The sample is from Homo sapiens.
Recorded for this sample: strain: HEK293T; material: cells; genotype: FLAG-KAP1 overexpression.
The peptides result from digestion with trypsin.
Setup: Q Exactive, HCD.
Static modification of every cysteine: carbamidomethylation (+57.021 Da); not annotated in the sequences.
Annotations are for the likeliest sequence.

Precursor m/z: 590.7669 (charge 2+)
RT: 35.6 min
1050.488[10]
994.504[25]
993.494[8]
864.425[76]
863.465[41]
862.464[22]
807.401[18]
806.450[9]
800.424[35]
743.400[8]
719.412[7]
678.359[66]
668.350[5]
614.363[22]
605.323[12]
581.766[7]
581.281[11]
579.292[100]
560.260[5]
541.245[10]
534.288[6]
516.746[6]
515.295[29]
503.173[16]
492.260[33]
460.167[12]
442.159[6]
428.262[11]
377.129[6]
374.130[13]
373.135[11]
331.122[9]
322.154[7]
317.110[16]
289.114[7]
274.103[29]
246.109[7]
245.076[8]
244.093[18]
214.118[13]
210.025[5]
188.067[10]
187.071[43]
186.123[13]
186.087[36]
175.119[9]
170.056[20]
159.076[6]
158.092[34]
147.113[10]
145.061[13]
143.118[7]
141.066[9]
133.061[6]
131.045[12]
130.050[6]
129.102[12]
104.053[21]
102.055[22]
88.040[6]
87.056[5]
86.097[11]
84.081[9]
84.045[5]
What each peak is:
ion	m/z
y1	175.119
y2	322.154
y4	492.260
y5	579.292
y6	678.359
y7	807.401
y8	864.425
y10	1050.488
b1	131.045
b2	188.067
b3	317.110
b4	374.130
b5	503.173
y1-NH3	158.092
y4-CH4SO	428.262
y5-CH4SO	515.295
y6-CH4SO	614.363
y7-CH4SO	743.400
y8-CH4SO	800.424
y10-H2O++	516.746
b2-H2O	170.056
a3	289.114
precursor-H2O++	581.766
internal-SG	145.061
internal-GE-CO	159.076
internal-GE	187.071
internal-GEG	244.093
internal-GEGE	373.135
imm(E-H2O)	84.045
imm(L/I)	86.097
imm(E)	102.055
imm(M)	104.053
Suggested sequence: [Carbamyl]-SGEGEVSGLM[Oxidation]R
Match confidence: 0.90
Modifications: carbamylation on the N-terminus and oxidation on M10; Calculated monoisotopic mass: 1179.5190 Da; Mass error: +0.2 ppm; Source protein: Transcription intermediary factor 1-beta (TRIM28, Q13263); Location: 473-483; Stretches of unproven order: G8-L9